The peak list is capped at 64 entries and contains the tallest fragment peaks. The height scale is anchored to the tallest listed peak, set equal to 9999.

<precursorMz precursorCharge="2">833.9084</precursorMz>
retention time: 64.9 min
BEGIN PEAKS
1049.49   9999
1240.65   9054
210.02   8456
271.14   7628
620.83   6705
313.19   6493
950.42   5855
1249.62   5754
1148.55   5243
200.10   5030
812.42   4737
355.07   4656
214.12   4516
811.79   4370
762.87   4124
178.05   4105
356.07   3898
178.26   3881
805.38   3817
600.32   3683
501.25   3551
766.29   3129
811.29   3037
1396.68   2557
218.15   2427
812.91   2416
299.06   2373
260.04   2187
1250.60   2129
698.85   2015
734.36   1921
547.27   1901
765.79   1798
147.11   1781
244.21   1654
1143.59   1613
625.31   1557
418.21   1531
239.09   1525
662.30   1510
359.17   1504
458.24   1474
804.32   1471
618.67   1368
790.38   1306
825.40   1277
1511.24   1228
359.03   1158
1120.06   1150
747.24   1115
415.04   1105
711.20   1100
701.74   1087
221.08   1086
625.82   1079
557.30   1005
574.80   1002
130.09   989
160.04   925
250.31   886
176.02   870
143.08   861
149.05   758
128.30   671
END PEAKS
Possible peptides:
1. (carb)-VGAFTVVC(cam)KDAEEAK [0.90]
Formula: C71H115N19O25S; Intensity explained: 41%; Cleavages seen: 12 of 14; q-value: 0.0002; Species: Mus musculus; Stretches of unproven order: A11-E13
Labelled peaks:
ion	m/z
y1	147.11
y2	218.15
y5	547.27
y6	662.30
y7	790.38
y8	950.42
y9	1049.49
y10	1148.55
y11	1249.62
y11(2+)	625.31
y12	1396.68
y12(2+)	698.85
y13(2+)	734.36
y14(2+)	762.87
b1	143.08
b2	200.10
b3	271.14
b4	418.21
y1-17	130.09
b5-18	501.25
b6-18	600.32
p-17(2+)	825.40
int. VVC(cam)	359.17

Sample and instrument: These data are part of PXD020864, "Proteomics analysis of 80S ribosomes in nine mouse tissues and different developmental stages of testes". Taxon: Mus musculus. Recorded for this sample: material: liver; time: adult; extract: 80S ribosome (monosome) proteins. The digestion used trypsin. Instrument and fragmentation method: Orbitrap Fusion Lumos, HCD.